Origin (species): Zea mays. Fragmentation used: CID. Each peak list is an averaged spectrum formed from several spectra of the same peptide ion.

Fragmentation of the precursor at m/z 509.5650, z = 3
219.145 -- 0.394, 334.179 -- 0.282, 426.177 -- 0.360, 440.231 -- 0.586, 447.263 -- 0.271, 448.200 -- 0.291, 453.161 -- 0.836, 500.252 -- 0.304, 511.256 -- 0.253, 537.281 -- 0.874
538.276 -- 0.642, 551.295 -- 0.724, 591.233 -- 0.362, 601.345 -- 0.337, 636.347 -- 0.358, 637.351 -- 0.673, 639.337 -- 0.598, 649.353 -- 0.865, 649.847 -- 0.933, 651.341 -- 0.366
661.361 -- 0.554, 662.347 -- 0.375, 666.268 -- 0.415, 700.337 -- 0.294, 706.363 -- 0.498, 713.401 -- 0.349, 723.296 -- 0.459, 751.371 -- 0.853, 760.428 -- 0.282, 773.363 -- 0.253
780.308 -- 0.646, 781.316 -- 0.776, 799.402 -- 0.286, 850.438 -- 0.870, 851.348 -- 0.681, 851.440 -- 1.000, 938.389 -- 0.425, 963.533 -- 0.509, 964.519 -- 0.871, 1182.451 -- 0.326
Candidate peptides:
#1 VFVAGDSAGGNVC(+57.02)HH [secure]
Mods: carbamidomethylation on C13; Intensity explained: 22%; Bonds covered: 7 of 14
Labelled peaks:
453.161: y3
666.268: y5
723.296: y6
780.308: y7
851.348: y8
426.177: y8^2
938.389: y9
591.233: y12^2
219.145: a2